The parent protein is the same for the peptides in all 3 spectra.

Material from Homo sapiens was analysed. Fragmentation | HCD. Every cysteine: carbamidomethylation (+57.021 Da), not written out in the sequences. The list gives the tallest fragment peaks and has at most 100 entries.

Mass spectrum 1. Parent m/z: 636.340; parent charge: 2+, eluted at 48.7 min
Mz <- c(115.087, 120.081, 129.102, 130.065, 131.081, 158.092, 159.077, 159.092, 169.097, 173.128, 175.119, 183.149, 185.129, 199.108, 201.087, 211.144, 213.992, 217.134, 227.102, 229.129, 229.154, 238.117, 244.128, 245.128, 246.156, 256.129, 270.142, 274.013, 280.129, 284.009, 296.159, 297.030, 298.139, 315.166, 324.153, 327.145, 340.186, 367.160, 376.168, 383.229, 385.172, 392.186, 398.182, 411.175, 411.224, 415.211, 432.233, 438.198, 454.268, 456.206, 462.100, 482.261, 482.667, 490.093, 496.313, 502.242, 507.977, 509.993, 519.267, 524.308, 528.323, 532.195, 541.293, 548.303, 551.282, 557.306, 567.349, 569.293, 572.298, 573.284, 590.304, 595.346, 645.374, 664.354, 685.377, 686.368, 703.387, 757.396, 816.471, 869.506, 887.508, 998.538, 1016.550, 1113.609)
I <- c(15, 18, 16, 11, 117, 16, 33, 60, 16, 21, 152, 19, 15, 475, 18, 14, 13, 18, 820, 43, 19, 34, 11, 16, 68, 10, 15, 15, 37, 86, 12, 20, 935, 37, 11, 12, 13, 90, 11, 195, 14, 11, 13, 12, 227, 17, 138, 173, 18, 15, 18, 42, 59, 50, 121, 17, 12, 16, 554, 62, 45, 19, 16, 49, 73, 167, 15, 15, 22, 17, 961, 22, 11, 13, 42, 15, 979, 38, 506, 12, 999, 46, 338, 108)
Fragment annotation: 131.08: a2 | 158.09: y1-NH3 | 159.08: b2 | 159.09: imm. W | 169.10: internal AP | 175.12: y1 | 185.13: internal AL | 199.11: internal PE-CO | 201.09: internal EA | 227.10: internal PE | 229.13: y2-NH3 | 238.12: b3-H2O | 246.16: y2 | 256.13: b3 | 280.13: internal APE-H2O | 298.14: internal APE | 367.16: b4-H2O | 385.17: b4 | 411.22: internal PEAL | 415.21: y3-NH3 | 432.23: y3 | 438.20: b5-H2O | 456.21: b5 | 502.24: y4-NH3 | 519.27: y4 | 524.31: internal PEALL | 541.29: a6 | 548.30: y10-H2O^2 | 551.28: b6-H2O | 557.31: y10^2 | 569.29: b6 | 572.30: y5-H2O | 590.30: y5 | 595.35: internal PEALLA | 685.38: y6-H2O | 703.39: y6 | 816.47: y7 | 869.51: y8-H2O | 887.51: y8 | 998.54: y9-H2O | 1016.55: y9 | 1113.61: y10
Likeliest peptide: SAPEALLASWAR
Confidence: 99%

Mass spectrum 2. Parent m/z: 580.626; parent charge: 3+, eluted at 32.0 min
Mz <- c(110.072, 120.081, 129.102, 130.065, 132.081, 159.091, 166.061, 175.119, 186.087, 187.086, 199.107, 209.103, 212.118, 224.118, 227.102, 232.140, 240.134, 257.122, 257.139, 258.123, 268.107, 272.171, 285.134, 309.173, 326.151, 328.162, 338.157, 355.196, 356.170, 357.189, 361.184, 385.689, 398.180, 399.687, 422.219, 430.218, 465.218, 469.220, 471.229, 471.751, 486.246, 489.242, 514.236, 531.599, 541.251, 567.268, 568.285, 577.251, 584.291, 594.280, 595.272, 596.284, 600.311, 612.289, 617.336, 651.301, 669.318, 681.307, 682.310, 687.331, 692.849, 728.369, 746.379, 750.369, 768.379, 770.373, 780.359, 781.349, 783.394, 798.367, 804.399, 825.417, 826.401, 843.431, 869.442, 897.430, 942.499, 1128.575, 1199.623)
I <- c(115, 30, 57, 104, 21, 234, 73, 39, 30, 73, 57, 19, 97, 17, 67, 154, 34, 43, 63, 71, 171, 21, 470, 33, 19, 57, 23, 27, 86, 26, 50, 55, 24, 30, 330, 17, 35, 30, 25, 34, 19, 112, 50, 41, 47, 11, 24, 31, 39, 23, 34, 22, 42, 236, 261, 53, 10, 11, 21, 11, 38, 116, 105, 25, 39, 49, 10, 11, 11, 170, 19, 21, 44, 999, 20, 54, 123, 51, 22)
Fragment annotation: 110.07: imm. H | 120.08: imm. F | 159.09: imm. W | 175.12: y1 | 186.09: internal GQ | 199.11: internal PE-CO | 209.10: internal HA | 227.10: internal PE | 232.14: y2 | 257.12: internal AGQ | 257.14: a2 | 258.12: internal AW | 285.13: b2 | 309.17: y5^2 | 328.16: internal AGQA | 338.16: b3-H2O | 355.20: internal PEK | 356.17: b3 | 357.19: internal AWV | 361.18: y3 | 399.69: b7^2 | 422.22: y7^2 | 471.23: y4-H2O | 471.75: y8^2 | 489.24: y4 | 531.60: y14^3 | 541.25: b5 | 584.29: a6 | 594.28: b6-H2O | 600.31: y10^2 | 612.29: b6 | 617.34: y5 | 669.32: internal PEKQEG | 692.85: y12^2 | 728.37: y13^2 | 746.38: y6 | 770.37: a7 | 780.36: b7-H2O | 798.37: b7 | 825.42: y7-H2O | 826.40: y7-NH3 | 843.43: y7 | 869.44: a8 | 897.43: b8 | 942.50: y8 | 1128.58: y9 | 1199.62: y10
Likeliest peptide: FHAGQAWVPEKQEGR
Confidence: 99%

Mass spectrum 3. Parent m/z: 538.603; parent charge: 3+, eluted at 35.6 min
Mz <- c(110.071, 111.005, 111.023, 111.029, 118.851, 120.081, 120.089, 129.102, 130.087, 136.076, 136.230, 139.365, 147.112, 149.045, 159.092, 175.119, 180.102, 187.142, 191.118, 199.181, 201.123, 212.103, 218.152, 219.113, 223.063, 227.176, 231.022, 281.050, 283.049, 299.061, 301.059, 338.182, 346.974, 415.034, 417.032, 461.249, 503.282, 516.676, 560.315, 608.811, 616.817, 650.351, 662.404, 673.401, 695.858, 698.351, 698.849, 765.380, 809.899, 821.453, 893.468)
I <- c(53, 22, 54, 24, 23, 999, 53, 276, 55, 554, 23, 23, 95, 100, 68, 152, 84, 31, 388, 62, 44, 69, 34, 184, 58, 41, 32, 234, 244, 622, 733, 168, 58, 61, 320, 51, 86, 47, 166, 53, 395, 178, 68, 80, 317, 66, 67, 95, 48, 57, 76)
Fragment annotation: 120.08: imm. F | 129.10: y1-H2O | 130.09: y1-NH3 | 136.08: imm. Y | 147.11: y1 | 191.12: a2 | 201.12: y2-NH3 | 212.10: internal PN | 218.15: y2 | 219.11: b2 | 503.28: y5 | 616.82: y11^2 | 650.35: y6 | 698.35: y12^2 | 698.85: y12^2 iso1 | 765.38: y7 | 893.47: y8
Likeliest peptide: FAYPNQKDFPSTAK
Confidence: 99%

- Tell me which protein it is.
  Developmental pluripotency-associated protein 4 (DPPA4, Q7L190).

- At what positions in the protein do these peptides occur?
  FAYPNQKDFPSTAK (124-137), SAPEALLASWAR (197-208), FHAGQAWVPEKQEGR (250-264).

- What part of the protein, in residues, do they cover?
  Coverage: 41 of 304 residues, 13%.